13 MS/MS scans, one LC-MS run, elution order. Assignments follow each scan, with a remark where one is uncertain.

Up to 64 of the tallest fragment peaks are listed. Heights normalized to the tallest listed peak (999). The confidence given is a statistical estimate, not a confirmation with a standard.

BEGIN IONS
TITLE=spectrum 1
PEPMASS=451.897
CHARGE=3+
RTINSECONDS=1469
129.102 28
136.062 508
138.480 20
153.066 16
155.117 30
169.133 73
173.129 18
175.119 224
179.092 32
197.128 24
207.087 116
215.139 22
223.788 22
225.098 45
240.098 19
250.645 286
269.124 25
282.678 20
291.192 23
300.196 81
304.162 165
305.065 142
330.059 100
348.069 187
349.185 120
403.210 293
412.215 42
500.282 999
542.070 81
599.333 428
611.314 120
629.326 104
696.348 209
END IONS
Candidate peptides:
  KKSTS[+79.9663]LEPVER, 45%
  KKS[+79.9663]TSLEPVER, 30%
  KKST[+79.9663]SLEPVER, 25%
The doubt is over which residue is modified.
Peak identities (first sequence):
ion	m/z
b2^2	129.102
int. PV-CO	169.133
y1	175.119
int. PV	197.128
y4^2	250.645
y2	304.162
y4	500.282
y5-H2O	611.314
y5	629.326

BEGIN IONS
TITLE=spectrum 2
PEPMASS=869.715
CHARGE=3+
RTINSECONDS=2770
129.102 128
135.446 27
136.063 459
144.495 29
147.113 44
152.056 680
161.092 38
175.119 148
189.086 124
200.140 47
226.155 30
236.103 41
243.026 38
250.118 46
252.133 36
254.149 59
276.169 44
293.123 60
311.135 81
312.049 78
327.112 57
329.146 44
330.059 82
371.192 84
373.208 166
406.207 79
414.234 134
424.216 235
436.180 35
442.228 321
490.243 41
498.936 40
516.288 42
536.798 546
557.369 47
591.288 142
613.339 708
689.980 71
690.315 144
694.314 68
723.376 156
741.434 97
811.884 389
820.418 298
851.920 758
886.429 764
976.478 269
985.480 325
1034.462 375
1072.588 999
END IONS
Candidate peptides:
  STLS[+79.9663]APTS[+79.9663]PC[+57.0215]SQSAPSFKPNQVR, 85%
  S[+79.9663]TLSAPTS[+79.9663]PC[+57.0215]SQSAPSFKPNQVR, 10%
The doubt is over which residue is modified.
Calculated monoisotopic mass: 2606.1237 Da
Bond coverage: 9 of 22
Peak identities (first sequence):
ion	m/z
a2	161.092
y1	175.119
b2	189.086
int. KP	226.155
int. FK	276.169
b4-H3PO4	371.192
b5-H3PO4	442.228
y4	516.288
y9^2	536.798
y5	613.339
y13^2	723.376
y6	741.434
y15^2	851.920
y16-H3PO4^2	886.429
y18-H3PO4^2	985.480
y18^2	1034.462
y9	1072.588

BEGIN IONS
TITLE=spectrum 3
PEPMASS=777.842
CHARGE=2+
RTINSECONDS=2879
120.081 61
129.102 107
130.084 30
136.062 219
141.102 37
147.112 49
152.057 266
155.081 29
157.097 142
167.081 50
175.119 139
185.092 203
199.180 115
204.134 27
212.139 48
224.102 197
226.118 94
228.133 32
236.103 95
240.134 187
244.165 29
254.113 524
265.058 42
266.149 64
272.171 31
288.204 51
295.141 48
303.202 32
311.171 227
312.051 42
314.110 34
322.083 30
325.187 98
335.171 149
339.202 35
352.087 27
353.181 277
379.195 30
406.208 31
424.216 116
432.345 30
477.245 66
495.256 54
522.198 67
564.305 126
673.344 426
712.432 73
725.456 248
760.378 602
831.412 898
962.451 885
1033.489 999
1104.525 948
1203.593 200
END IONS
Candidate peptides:
  S[+79.9663]PSVAAMASPQLC[+57.0215]R, 90%
  SPS[+79.9663]VAAMASPQLC[+57.0215]R, 10%
The doubt is over which residue is modified.
Calculated monoisotopic mass: 1553.6732 Da
Bond coverage: 9 of 13
Peak identities (first sequence):
ion	m/z
int. PS-CO	157.097
b2-H3PO4	167.081
y1	175.119
int. PS	185.092
int. PQ	226.118
b3-H3PO4	254.113
b2	265.058
int. PQL	339.202
b3	352.087
b4-H3PO4	353.181
b5-H3PO4	424.216
b6-H3PO4	495.256
b5	522.198
y5	673.344
y6	760.378
y7	831.412
y8	962.451
y9	1033.489
y10	1104.525
y11	1203.593

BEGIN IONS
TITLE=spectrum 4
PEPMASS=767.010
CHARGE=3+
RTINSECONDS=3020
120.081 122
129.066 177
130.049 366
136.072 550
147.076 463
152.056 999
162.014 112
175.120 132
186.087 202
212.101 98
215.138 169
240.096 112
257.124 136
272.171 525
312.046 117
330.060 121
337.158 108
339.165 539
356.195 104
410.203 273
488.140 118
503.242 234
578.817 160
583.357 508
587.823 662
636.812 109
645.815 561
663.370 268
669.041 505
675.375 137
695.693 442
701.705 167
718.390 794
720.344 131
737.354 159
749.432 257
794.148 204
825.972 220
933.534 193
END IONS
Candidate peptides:
  QQVAFYGQTLGQAQAHS[+79.9663]QEQ, 45%
  QQVAFYGQT[+79.9663]LGQAQAHSQEQ, 15%
The doubt is over which residue is modified.
Peak identities (first sequence):
ion	m/z
F immonium	120.081
y1-H2O	129.066
y1-NH3	130.049
y1	147.076
b2-NH3	240.096
b2	257.124
b3-NH3	339.165
b3	356.195
b4-NH3	410.203
b6-NH3	720.344
b6	737.354

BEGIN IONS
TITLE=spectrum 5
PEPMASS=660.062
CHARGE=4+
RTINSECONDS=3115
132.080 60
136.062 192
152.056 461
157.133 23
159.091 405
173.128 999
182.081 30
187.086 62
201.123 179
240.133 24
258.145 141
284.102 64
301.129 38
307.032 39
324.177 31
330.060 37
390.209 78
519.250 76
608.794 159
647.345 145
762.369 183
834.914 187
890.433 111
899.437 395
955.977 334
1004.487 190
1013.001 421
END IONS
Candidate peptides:
  SLGAWNLENLRS[+79.9663]PEEVDKESQR, 99%
Calculated monoisotopic mass: 2636.2232 Da
Bond coverage: 7 of 21
Peak identities:
ion	m/z
W immonium	159.091
a2	173.128
b2	201.123
b3-H2O	240.133
b3	258.145
int. WN	301.129
y5^2	324.177
y3	390.209
y4	519.250
y10^2	608.794
y5	647.345
y6	762.369
y14-H3PO4^2	834.914
y15-H3PO4^2	899.437
y16-H3PO4^2	955.977
y17-H3PO4^2	1013.001

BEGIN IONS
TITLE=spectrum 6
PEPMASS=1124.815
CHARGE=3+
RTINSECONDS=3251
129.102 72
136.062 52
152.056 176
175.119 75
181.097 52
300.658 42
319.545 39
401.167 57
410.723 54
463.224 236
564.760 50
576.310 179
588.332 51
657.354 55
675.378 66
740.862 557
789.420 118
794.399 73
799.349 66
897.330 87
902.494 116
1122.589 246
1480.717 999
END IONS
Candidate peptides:
  KKPSTDEQTS[+79.9663]S[+79.9663]AEEDVPTC[+57.0215]GYLNVLSNSR, 25%
  KKPSTDEQT[+79.9663]SS[+79.9663]AEEDVPTC[+57.0215]GYLNVLSNSR, 15%
  KKPSTDEQT[+79.9663]S[+79.9663]SAEEDVPTC[+57.0215]GYLNVLSNSR, 15%
  KKPS[+79.9663]TDEQTSS[+79.9663]AEEDVPTC[+57.0215]GYLNVLSNSR, 5%
The doubt is over which residue is modified.
Peak identities (first sequence):
ion	m/z
b2^2	129.102
y1	175.119
int. PSTD	401.167
y4	463.224
y5	576.310
b6	657.354
y6	675.378
y13^2	740.862
y7	789.420
b15^2	897.330
y8	902.494
y10	1122.589
y13	1480.717

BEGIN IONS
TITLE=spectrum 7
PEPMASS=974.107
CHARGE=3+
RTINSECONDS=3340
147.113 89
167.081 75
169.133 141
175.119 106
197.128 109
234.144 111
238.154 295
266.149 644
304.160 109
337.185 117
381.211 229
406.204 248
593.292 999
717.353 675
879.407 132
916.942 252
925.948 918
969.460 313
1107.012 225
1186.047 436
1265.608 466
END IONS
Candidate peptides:
  VSS[+79.9663]PVASGMSSPSGGSTVSFSHTLPDFSK, 70%
  VS[+79.9663]SPVASGMSSPSGGSTVSFSHTLPDFSK, 20%
The doubt is over which residue is modified.
Peak identities (first sequence):
ion	m/z
y1	147.113
int. PV-CO	169.133
int. PV	197.128
y2	234.144
y3	381.211
y5	593.292
y18-H2O^2	916.942
y18^2	925.948
y19^2	969.460
y22^2	1107.012
y24^2	1186.047
y11	1265.608

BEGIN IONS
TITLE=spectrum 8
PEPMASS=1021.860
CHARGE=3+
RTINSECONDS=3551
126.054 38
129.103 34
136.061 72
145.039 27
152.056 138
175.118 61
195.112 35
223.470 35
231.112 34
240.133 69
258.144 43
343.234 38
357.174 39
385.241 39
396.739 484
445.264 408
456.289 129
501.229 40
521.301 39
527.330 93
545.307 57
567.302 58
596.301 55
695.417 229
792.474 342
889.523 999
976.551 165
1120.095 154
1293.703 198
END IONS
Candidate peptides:
  LSGINEIPRPFS[+79.9663]PPVTSNTSPPPAAPLAR, 75%
  LSGINEIPRPFSPPVTS[+79.9663]NTSPPPAAPLAR, 5%
The doubt is over which residue is modified.
Peak identities (first sequence):
ion	m/z
y1	175.118
int. PP	195.112
b3-H2O	240.133
b3	258.144
int. INE	357.174
y8^2	396.739
y9^2	445.264
y4	456.289
y5	527.330
b6-H2O	596.301
y7	695.417
y8	792.474
y9	889.523
y10	976.551
y22-H3PO4^2	1120.095
b12-H3PO4	1293.703

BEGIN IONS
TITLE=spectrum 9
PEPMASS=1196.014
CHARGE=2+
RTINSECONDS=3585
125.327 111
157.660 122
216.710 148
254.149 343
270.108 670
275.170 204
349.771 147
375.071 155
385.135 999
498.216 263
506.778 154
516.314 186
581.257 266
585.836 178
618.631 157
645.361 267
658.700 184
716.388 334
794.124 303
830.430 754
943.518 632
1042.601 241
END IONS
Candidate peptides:
  S[+79.9663]AEDLTDGSYDDVLNAEQLQK, 95%
Calculated monoisotopic mass: 2390.0163 Da
Bond coverage: 7 of 20
Peak identities:
ion	m/z
b3-H3PO4	270.108
y2	275.170
b4-H3PO4	385.135
b5-H3PO4	498.216
y4	516.314
y5	645.361
y6	716.388
y7	830.430
y8	943.518
y9	1042.601

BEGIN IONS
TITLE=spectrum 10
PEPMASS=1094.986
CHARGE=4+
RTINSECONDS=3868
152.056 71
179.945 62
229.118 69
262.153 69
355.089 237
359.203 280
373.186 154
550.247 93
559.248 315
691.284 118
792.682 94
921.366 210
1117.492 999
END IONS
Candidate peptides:
  VEYTPYEEGLHSVDVTYDGSPVPSS[+79.9663]PFQVPVTEGC[+57.0215]DPSR, 15%
  VEYTPYEEGLHSVDVTYDGS[+79.9663]PVPSSPFQVPVTEGC[+57.0215]DPSR, 15%
  VEYT[+79.9663]PYEEGLHSVDVTYDGSPVPSSPFQVPVTEGC[+57.0215]DPSR, 10%
The doubt is over which residue is modified.
Peak identities (first sequence):
ion	m/z
b2	229.118
y2	262.153
y3	359.203
int. PFQ	373.186
y10-H2O^2	550.247
y10^2	559.248
y6	691.284
y8	921.366
y10	1117.492

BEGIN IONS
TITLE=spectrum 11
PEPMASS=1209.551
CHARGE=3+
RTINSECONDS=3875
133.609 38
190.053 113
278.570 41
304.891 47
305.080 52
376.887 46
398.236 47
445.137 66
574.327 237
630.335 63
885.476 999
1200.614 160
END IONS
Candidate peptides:
  [+42.0106]-M[+15.9949]DSAGQDINLNS[+79.9663]PNKGLLSDSMTDVPVDTGVAAR, 30%
  [+42.0106]-M[+15.9949]DS[+79.9663]AGQDINLNSPNKGLLSDSMTDVPVDTGVAAR, 15%
  [+42.0106]-M[+15.9949]DSAGQDINLNSPNKGLLS[+79.9663]DSMTDVPVDTGVAAR, 10%
  [+42.0106]-M[+15.9949]DSAGQDINLNSPNKGLLSDS[+79.9663]MTDVPVDTGVAAR, 5%
The doubt is over which residue is modified.
Peak identities (first sequence):
ion	m/z
b1	190.053
b2	305.080
b4-H2O	445.137
y6	574.327
y9	885.476
y12	1200.614

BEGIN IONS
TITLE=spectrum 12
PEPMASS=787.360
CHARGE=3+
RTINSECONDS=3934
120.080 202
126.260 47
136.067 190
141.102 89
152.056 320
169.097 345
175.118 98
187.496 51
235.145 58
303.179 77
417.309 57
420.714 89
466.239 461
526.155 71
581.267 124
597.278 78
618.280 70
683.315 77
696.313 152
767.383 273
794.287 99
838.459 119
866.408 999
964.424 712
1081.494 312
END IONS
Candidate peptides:
  [-17.0265]-QRPYS[+79.9663]VAVPAFSQGLDDYGAR, 90%
Calculated monoisotopic mass: 2359.0634 Da
Bond coverage: 7 of 20
Peak identities:
ion	m/z
F immonium	120.080
int. PA-CO	141.102
int. PA	169.097
y1	175.118
y3	303.179
y4	466.239
y5	581.267
b5-H3PO4	597.278
b7-H3PO4	767.383
y8	866.408
b8	964.424
y10	1081.494

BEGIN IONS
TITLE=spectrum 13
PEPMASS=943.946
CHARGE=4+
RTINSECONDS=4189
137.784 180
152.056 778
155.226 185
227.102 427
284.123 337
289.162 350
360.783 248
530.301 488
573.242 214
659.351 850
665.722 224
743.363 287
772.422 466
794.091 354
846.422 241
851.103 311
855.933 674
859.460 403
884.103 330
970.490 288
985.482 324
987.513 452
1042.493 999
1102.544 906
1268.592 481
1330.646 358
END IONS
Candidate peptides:
  FPGDQVVNGAGPELSTGPSPGS[+79.9663]PTLDIDQSIEQLNR, 60%
  FPGDQVVNGAGPELSTGPS[+79.9663]PGSPTLDIDQSIEQLNR, 15%
  FPGDQVVNGAGPELSTGPSPGSPT[+79.9663]LDIDQSIEQLNR, 5%
The doubt is over which residue is modified.
Peak identities (first sequence):
ion	m/z
int. PE	227.102
int. GPE	284.123
y2	289.162
y4	530.301
y5	659.351
b7	743.363
y6	772.422
y15-H3PO4^2	855.933
y7	859.460
y8-NH3	970.490
b10	985.482
y8	987.513
b11	1042.493
y9	1102.544
b13	1268.592
y11	1330.646

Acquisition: The sample derives from Homo sapiens. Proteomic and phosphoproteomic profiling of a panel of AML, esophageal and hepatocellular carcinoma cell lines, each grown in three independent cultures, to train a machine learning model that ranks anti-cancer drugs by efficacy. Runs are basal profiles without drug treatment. The sample: material: cancer cell line. The protease used was trypsin. The mass spectrometer was Q Exactive Plus.